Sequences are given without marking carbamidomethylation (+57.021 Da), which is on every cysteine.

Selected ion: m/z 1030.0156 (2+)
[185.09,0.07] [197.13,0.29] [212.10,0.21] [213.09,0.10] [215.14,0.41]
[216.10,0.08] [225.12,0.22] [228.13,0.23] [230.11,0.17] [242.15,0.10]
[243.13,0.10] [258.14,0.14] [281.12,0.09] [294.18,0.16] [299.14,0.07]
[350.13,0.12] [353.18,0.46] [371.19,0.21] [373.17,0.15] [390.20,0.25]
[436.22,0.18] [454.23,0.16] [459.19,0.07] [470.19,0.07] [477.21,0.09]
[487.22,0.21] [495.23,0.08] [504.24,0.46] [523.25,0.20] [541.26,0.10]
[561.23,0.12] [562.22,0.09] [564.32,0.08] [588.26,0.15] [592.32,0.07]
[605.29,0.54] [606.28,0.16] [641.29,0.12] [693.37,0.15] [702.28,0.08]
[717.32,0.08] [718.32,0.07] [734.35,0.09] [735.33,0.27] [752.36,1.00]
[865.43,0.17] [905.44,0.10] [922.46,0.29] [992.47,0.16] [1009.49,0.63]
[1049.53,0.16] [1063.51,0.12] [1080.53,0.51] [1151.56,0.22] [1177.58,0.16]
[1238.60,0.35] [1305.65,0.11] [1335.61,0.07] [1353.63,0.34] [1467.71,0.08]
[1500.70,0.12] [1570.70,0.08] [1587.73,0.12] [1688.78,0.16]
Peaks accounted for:
294.18	y_2
641.29	y_4
1467.71	y_11
734.35	y_11²⁺
228.13	b_2
592.32	b_5
693.37	b_6
1049.53	b_9
1177.58	b_10
1305.65	b_11
495.23	y_3-NH3
992.47	y_7-H2O
1587.73	y_12-NH3
564.32	a_5
First choice: INLNHTLNEQQIEW(+31.99)FK - 0.35

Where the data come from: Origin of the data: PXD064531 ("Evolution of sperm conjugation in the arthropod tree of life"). Recorded for this sample: organism: Cuerna striata; material: spermatostyles (pooled from several males); extract: SDS-PAGE gel slice, in-gel tryptic digest; fraction: gel slice 2. Cleaved with trypsin. Source instrument: Orbitrap Fusion Lumos.